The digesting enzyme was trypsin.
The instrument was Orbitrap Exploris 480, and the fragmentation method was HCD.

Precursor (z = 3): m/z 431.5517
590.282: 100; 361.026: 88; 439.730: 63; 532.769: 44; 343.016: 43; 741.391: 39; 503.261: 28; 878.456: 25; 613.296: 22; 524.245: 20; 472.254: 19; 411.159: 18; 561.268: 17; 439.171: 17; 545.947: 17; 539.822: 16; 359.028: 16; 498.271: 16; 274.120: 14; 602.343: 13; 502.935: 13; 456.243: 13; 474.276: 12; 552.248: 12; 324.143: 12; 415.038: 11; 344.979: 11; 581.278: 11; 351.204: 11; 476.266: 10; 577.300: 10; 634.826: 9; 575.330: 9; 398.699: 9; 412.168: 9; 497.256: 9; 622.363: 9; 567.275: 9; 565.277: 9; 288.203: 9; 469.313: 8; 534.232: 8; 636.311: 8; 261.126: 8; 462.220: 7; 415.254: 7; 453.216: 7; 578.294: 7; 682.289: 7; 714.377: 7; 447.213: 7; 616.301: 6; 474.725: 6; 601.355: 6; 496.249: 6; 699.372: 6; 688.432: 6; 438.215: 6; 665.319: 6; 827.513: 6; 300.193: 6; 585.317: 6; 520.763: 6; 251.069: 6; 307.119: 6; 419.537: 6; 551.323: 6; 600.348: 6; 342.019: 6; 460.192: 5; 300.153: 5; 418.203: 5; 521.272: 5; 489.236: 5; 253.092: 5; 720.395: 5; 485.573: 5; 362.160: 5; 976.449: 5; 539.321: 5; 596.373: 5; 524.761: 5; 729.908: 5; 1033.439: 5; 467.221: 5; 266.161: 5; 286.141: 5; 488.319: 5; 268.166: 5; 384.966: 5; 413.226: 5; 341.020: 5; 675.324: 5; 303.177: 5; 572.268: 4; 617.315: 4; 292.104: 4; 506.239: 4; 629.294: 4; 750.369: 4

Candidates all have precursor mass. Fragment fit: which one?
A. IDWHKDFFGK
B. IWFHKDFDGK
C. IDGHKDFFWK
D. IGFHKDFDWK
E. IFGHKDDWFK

A
Count of matched b and y ions: 9 for A, 1 for B, 3 for C, 1 for D and 1 for E.

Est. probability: 0.99
Peak annotations: [(351.20, "y3+"), (498.27, "y4+"), (613.30, "y5+"), (741.39, "y6+"), (878.46, "y7+"), (439.73, "y7++"), (532.77, "y8++"), (590.28, "y9++"), (552.25, "b4+"), (581.28, "y9-H2O++"), (439.17, "int(DWH)")]
Likely co-fragmented peptide: SHADLAPYIDHTLLKPEAR [z=5] - b4+ 411.16, y4+ 472.25, b5+ 524.25, y5+ 600.35